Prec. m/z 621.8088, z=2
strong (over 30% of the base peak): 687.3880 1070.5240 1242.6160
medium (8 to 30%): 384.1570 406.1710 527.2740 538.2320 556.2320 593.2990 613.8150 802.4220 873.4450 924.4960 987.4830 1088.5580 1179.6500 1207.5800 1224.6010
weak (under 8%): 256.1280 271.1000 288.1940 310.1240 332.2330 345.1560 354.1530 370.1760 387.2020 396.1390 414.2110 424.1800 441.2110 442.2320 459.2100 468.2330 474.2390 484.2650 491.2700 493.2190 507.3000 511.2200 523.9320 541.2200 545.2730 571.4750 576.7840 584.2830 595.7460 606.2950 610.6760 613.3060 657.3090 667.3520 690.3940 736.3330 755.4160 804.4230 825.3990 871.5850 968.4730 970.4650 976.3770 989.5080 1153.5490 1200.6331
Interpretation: GPTNADPVC[Carbamidomethyl]LAK (firm)
Modified residues: carbamidomethylation on C9
Theoretical neutral mass: 1241.6074 Da
Cleavages seen: 7 of 11
Protein's organism: Homo sapiens
Termini: one end was not made by the enzyme
Residues the ladder does not order: P7-V8, C9-K12
Peak labels:
- 256.1280: b3+
- 370.1760: b4+
- 424.1800: b5-NH3+
- 441.2110: b5+
- 474.2390: y4-NH3+
- 491.2700: y4+
- 538.2320: b6-H2O+
- 556.2320: b6+
- 593.2990: y11++
- 613.3060: p-NH3++
- 687.3880: y6+
- 802.4220: y7+
- 873.4450: y8+
- 970.4650: y9-NH3+
- 987.4830: y9+
- 1070.5240: y10-H2O+
- 1088.5580: y10+
- 1242.6160: p+

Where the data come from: Origin (species): Homo sapiens. The protease here was trypsin. The data come from maXis.